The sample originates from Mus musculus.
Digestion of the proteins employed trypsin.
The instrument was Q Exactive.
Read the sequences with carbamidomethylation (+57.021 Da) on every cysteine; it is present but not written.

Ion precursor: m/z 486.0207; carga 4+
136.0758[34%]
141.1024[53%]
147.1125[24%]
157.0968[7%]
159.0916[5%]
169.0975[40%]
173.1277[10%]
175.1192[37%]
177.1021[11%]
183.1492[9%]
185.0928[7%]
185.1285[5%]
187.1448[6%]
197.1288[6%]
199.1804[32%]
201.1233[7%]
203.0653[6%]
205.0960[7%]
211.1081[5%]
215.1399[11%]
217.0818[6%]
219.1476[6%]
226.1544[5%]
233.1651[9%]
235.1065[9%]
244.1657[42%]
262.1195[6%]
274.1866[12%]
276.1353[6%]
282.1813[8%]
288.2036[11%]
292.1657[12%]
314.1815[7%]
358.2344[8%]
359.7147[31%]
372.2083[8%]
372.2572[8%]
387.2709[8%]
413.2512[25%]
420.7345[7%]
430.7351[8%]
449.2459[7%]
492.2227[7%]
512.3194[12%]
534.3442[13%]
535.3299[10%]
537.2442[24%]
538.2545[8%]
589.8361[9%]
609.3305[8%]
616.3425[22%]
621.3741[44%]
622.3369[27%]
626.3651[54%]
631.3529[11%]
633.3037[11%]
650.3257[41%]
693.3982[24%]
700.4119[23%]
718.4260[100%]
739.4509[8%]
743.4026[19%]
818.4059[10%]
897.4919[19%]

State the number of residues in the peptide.
18 residues.

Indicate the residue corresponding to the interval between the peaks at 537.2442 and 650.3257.
That is a gap of 113.0815, so it matches leucine or isoleucine (L/I) (residue mass 113.0841).

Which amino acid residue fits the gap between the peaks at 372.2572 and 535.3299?
Observed difference: 163.0727. Matching residue: tyrosine (Y). Residue mass: 163.0633.

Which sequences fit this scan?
{"LNDGHLIPALGFGTYKPK": "near certain"}

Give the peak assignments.
136.08  Imm-Y
147.11  y1
211.11  b2-NH3
226.15  y2-H2O
244.17  y2
262.12  int GFG
282.18  int IPA
372.26  y3
420.73  y7++
430.74  b8++
449.25  y8++
535.33  y4
537.24  b5
589.84  y11++
633.30  b6-NH3
650.33  b6
693.40  y6
897.49  y8

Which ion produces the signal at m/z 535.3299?
m/z 535.3299 is assigned as y4, that is, the last 4 residues (YKPK), charge 1+.

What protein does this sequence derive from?
Aldo-keto reductase family 1 member C13 (Akr1c13, Q8VC28), residues 10 to 27 (not unique: other genes encoding it, 1).

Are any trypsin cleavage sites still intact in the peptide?
Missed sites: 0.